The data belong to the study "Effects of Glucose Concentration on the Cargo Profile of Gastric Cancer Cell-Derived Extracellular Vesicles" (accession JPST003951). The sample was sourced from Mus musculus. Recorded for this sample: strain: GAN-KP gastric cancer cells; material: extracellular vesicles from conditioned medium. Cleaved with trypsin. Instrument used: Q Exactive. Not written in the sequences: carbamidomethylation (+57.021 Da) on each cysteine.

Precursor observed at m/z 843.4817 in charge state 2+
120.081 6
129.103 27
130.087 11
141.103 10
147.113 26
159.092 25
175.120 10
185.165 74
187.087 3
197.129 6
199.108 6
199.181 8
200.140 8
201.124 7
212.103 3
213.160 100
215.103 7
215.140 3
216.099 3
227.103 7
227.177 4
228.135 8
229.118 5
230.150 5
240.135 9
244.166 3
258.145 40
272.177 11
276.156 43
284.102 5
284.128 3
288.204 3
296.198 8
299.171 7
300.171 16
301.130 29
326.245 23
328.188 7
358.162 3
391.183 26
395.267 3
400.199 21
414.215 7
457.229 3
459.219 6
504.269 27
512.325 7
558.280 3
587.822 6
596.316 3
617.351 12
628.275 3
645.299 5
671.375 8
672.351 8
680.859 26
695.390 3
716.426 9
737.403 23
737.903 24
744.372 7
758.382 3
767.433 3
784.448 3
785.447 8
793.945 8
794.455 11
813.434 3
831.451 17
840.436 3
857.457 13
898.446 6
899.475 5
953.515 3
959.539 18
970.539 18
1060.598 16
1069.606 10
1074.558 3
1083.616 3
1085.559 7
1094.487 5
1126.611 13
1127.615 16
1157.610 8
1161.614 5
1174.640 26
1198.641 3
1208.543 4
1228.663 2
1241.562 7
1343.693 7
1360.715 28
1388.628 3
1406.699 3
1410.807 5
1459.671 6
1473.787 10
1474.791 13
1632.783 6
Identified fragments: {"129.103": "y1-H2O", "130.087": "y1-NH3", "147.113": "y1", "159.092": "W immonium", "185.165": "a2", "199.181": "int(II-CO)", "201.124": "int(LD-CO)", "213.160": "b2", "215.103": "int(DV)", "216.099": "int(NT)", "227.177": "int(II)", "229.118": "int(LD)", "230.150": "int(TK)", "258.145": "y2-H2O", "272.177": "int(IW-CO)", "276.156": "y2", "300.171": "int(IW)", "301.130": "int(WN)", "326.245": "b3", "328.188": "int(DVI)", "358.162": "int(LDE)", "391.183": "y3", "414.215": "int(IWN)", "459.219": "int(NTKD)", "504.269": "y4", "512.325": "b4", "587.822": "y10²⁺", "617.351": "y5", "672.351": "y11-NH3²⁺", "680.859": "y11²⁺", "716.426": "y6", "737.403": "y12²⁺", "737.903": "y12²⁺ isotope", "793.945": "y13²⁺", "813.434": "y7-H2O", "831.451": "y7", "953.515": "b8-NH3", "959.539": "y8", "970.539": "b8", "1060.598": "y9", "1069.606": "b9", "1157.610": "y10-NH3", "1174.640": "y10", "1343.693": "y11-NH3", "1360.715": "y11", "1410.807": "b12", "1473.787": "y12", "1474.791": "y12 isotope"}
Putative IDs: {"VIIWNTKDVILDEK": "almost certain"}
Mods: none
Formula: C78H128N18O23
Calculated monoisotopic mass: 1684.9400 Da
Matched intensity: 73%
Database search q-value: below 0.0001
From protein: Myoferlin (Myof, Q69ZN7)
Species: Mus musculus
Measured neutral mass: 1684.949 Da